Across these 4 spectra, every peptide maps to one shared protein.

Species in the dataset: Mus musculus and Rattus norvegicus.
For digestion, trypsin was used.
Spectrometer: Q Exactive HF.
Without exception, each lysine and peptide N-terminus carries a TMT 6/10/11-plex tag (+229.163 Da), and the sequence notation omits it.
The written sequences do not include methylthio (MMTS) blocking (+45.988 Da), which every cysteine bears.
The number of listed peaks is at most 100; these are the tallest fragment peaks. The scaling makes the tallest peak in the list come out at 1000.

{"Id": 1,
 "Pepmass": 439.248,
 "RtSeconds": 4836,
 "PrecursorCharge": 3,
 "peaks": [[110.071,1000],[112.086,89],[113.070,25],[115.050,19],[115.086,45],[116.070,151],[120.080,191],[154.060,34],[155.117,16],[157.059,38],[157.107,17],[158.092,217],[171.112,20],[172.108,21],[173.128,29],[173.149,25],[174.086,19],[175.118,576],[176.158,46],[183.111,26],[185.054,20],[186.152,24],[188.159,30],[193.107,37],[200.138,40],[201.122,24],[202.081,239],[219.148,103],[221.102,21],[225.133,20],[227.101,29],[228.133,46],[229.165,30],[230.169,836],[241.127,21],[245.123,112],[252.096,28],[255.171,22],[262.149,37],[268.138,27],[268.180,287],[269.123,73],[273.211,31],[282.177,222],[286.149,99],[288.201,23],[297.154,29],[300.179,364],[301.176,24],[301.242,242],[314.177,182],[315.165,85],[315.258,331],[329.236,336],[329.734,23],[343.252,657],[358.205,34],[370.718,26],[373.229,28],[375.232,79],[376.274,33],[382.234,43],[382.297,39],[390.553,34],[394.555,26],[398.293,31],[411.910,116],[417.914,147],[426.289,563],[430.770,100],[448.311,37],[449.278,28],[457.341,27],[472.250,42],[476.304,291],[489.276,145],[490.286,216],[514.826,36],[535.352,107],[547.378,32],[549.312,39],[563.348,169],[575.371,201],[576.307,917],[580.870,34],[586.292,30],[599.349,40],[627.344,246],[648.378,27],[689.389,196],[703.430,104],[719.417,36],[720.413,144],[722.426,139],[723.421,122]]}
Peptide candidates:
- LM(ox)HLSNLSR (0.99)
Peak labels:
- 175.118: y1+
- 262.149: y2+
- 375.232: y3+
- 489.276: y4+
- 576.307: y5+
- 689.389: y6+
- 343.252: b1+
- 490.286: b2+
- 627.344: b3+
- 314.177: b3++
- 370.718: b4++
- 157.107: y1-H2O+
- 158.092: y1-NH3+
- 245.123: y2-NH3+
- 358.205: y3-NH3+
- 472.250: y4-NH3+
- 426.289: b2-CH4SO+
- 563.348: b3-CH4SO+
- 315.258: a1+
- 599.349: a3+
- 417.914: parent-CH4SO+++
- 173.128: internal LS-CO
- 174.086: internal SN-CO
- 183.111: internal LS-H2O
- 200.138: internal NL-CO
- 201.122: internal LS
- 202.081: internal SN
- 228.133: internal NL
- 297.154: internal LSN-H2O
- 315.165: internal LSN
- 110.071: immonium H
- 112.086: immonium R-NH3
- 230.169: whole tag

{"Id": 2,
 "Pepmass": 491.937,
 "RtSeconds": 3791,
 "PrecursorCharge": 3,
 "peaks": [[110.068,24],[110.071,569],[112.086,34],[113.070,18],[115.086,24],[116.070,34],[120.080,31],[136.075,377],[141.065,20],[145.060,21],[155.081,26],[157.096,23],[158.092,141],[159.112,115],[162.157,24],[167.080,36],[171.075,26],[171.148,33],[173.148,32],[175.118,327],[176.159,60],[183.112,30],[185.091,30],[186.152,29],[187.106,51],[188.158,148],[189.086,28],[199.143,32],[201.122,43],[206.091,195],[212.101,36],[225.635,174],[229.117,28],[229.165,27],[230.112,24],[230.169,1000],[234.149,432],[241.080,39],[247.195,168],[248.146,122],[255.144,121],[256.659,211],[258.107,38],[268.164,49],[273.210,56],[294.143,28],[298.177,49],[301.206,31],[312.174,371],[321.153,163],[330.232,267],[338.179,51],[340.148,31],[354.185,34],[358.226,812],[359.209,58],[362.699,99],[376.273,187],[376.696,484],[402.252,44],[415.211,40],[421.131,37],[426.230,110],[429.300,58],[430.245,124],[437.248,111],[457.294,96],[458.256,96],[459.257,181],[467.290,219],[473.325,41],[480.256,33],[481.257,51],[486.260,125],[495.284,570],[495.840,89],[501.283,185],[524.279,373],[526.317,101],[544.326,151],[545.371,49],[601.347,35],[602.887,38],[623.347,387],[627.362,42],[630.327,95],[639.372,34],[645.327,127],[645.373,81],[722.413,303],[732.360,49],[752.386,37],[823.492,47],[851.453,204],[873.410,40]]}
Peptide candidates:
- QHQEVVSVYR (0.99)
Peak labels:
- 175.118: y1+
- 338.179: y2+
- 437.248: y3+
- 524.279: y4+
- 722.413: y6+
- 358.226: b1+
- 495.284: b2+
- 248.146: b2++
- 623.347: b3+
- 312.174: b3++
- 752.386: b4+
- 376.696: b4++
- 851.453: b5+
- 426.230: b5++
- 158.092: y1-NH3+
- 321.153: y2-NH3+
- 481.257: y8-H2O++
- 330.232: a1+
- 467.290: a2+
- 486.260: parent-NH3+++
- 159.112: internal VS-CO
- 171.148: internal VV-CO
- 187.106: internal VS
- 199.143: internal VV
- 201.122: internal EV-CO
- 229.117: internal EV
- 230.112: internal QE-CO
- 258.107: internal QE
- 110.071: immonium H
- 112.086: immonium R-NH3
- 136.075: immonium Y
- 230.169: whole tag

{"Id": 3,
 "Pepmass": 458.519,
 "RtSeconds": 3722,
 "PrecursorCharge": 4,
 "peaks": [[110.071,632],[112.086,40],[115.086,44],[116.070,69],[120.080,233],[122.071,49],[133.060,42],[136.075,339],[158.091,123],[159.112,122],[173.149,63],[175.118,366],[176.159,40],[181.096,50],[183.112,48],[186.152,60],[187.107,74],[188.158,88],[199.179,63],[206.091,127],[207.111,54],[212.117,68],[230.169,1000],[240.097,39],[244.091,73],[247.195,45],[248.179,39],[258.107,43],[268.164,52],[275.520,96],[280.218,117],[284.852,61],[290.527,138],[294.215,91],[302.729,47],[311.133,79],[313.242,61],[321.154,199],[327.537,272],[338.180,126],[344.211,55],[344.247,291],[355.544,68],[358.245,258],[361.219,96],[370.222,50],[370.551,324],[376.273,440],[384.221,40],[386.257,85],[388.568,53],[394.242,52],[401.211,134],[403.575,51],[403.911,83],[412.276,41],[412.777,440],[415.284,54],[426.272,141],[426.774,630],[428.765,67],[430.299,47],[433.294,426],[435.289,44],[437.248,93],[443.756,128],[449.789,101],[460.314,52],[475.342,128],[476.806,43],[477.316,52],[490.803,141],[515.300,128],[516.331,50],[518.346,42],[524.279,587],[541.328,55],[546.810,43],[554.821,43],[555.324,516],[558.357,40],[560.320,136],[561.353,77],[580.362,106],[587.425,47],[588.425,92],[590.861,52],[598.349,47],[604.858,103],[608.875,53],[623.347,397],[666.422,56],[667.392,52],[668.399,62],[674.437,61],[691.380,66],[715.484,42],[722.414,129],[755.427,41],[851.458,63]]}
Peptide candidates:
- KQHQEVVSVYR (0.99)
Peak labels:
- 175.118: y1+
- 338.180: y2+
- 437.248: y3+
- 524.279: y4+
- 623.347: y5+
- 722.414: y6+
- 851.458: y7+
- 587.425: b1+
- 294.215: b1++
- 715.484: b2+
- 358.245: b2++
- 426.774: b3++
- 284.852: b3+++
- 490.803: b4++
- 327.537: b4+++
- 555.324: b5++
- 370.551: b5+++
- 604.858: b6++
- 403.575: b6+++
- 158.091: y1-NH3+
- 321.154: y2-NH3+
- 546.810: b5-NH3++
- 159.112: internal VS-CO
- 187.107: internal VS
- 240.097: internal QE-H2O
- 258.107: internal QE
- 110.071: immonium H
- 112.086: immonium R-NH3
- 136.075: immonium Y
- 230.169: whole tag

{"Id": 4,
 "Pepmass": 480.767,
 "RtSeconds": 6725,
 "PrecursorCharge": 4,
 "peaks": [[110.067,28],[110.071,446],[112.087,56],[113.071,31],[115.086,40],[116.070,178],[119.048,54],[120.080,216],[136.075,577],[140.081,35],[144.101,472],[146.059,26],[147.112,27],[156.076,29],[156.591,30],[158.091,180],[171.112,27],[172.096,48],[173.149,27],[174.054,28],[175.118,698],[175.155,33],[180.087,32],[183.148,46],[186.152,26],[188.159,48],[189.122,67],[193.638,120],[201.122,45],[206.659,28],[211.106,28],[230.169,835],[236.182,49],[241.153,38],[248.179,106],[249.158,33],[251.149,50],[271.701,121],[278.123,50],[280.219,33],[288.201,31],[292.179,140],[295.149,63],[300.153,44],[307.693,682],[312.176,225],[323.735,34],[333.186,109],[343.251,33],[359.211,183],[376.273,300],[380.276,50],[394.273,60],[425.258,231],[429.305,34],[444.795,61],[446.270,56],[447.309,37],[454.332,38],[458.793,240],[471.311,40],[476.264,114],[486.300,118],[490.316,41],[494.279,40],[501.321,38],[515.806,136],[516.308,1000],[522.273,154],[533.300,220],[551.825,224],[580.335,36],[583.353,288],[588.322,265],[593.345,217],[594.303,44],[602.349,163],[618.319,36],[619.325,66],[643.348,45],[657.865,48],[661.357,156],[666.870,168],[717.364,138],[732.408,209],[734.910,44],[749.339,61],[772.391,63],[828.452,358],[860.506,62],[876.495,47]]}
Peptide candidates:
- KSLEDATEYIHR (0.99)
Peak labels:
- 175.118: y1+
- 312.176: y2+
- 156.591: y2++
- 425.258: y3+
- 588.322: y4+
- 717.364: y5+
- 394.273: b3++
- 458.793: b4++
- 516.308: b5++
- 551.825: b6++
- 602.349: b7++
- 666.870: b8++
- 158.091: y1-NH3+
- 295.149: y2-NH3+
- 593.345: b7-H2O++
- 657.865: b8-H2O++
- 476.264: parent-H2O++++
- 201.122: internal SL
- 251.149: internal IH
- 110.071: immonium H
- 112.087: immonium R-NH3
- 136.075: immonium Y
- 230.169: whole tag

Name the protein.
Ankycorbin (Rai14, Q5U312, Rattus norvegicus).

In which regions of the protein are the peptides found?
KSLEDATEYIHR (665-676), LMHLSNLSR (682-690), KQHQEVVSVYR (935-945), QHQEVVSVYR (936-945).

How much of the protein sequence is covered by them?
They account for 32 of the protein's 978 residues (3%).